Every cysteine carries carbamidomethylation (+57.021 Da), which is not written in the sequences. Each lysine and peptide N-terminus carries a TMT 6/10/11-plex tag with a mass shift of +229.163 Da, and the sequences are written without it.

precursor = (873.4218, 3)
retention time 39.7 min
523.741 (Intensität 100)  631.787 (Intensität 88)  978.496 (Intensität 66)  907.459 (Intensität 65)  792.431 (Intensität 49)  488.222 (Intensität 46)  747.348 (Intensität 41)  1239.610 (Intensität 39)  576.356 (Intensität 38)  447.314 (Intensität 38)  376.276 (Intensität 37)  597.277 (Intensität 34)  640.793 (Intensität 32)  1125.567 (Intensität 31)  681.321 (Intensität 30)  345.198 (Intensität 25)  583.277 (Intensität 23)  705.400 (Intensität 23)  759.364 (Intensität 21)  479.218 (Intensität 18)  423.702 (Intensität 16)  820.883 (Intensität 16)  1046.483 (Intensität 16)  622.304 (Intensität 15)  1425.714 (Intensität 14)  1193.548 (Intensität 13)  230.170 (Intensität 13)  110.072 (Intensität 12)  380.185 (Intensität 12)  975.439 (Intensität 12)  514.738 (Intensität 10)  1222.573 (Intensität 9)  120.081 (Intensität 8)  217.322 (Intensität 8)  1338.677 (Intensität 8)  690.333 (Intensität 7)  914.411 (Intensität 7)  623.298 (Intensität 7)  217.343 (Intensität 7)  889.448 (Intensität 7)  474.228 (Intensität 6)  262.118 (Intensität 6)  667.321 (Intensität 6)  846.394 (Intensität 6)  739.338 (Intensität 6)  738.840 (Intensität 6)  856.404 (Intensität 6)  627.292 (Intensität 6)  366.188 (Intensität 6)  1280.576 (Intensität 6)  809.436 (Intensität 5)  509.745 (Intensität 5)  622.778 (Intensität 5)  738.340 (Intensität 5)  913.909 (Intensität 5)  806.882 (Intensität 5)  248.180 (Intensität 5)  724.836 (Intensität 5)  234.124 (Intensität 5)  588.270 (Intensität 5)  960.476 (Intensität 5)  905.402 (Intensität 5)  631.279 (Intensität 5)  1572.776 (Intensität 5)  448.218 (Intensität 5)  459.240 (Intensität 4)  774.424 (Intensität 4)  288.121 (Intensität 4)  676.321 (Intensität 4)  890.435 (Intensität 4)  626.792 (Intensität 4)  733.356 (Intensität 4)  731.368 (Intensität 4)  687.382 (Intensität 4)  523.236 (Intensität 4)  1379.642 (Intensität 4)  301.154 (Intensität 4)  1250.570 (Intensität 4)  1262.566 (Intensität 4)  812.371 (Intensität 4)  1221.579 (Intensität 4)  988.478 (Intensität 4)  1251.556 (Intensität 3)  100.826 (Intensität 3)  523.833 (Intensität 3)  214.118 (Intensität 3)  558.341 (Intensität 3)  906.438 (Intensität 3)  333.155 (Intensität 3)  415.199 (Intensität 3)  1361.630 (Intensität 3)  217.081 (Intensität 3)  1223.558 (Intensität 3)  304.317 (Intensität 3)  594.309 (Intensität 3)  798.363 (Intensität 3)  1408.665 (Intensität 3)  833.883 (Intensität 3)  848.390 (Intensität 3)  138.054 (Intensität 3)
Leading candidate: N(deam)NYHSEAFSVNFADSEEAK
How sure: 98%
Modifications: deamidation on N1; Molecular formula: C109[13C]8H170N26[15N]2O40; Theoretical neutral mass: 2617.2338 Da; Precursor mass error: +3.7 ppm; Explained intensity: 87%; Order taken from the database: none
Peak annotations:
110.072  imm H
120.081  imm F
214.118  internal VN
217.081  internal SE
230.170  intact tag
234.124  internal NF-CO
262.118  internal NF
288.121  internal SEA
301.154  internal SVN
333.155  internal NFA
345.198  b1
376.276  y1
380.185  b4 2+
423.702  b5 2+
447.314  y2
448.218  internal FSVN
459.240  b2
479.218  b6-H2O 2+
488.222  b6 2+
514.738  b7-H2O 2+
523.741  b7 2+
558.341  y3-H2O
576.356  y3
588.270  b8-H2O 2+
594.309  a3
597.277  b8 2+
622.304  b3
631.787  b9-H2O 2+
640.793  b9 2+
681.321  b10-H2O 2+
687.382  y4-H2O
690.333  b10 2+
705.400  y4
731.368  a4
738.340  b11-H2O 2+
738.840  b11-NH3 2+
739.338  b11-NH3 2+ isotope
747.348  b11 2+
759.364  b4
774.424  y5-H2O
792.431  y5
812.371  b12-NH3 2+
820.883  b12 2+
846.394  b5
856.404  b13 2+
889.448  y6-H2O
890.435  y6-NH3
905.402  b14-NH3 2+
907.459  y6
913.909  b14 2+
914.411  b14 2+ isotope
975.439  b6
978.496  y7
1046.483  b7
1125.567  y8
1193.548  b8
1222.573  y9-NH3
1239.610  y9
1262.566  b9-H2O
1280.576  b9
1338.677  y10
1361.630  b10-H2O
1379.642  b10
1425.714  y11
1572.776  y12

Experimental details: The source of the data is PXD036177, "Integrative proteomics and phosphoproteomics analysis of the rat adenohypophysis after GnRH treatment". Sample species: Rattus norvegicus. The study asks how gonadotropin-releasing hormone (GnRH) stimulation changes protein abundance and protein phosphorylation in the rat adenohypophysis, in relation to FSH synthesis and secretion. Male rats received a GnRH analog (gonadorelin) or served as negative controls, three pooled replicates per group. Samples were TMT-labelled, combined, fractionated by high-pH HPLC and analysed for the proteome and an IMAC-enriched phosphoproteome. Digest: trypsin. Acquisition details: instrument Q Exactive HF, fragmentation HCD.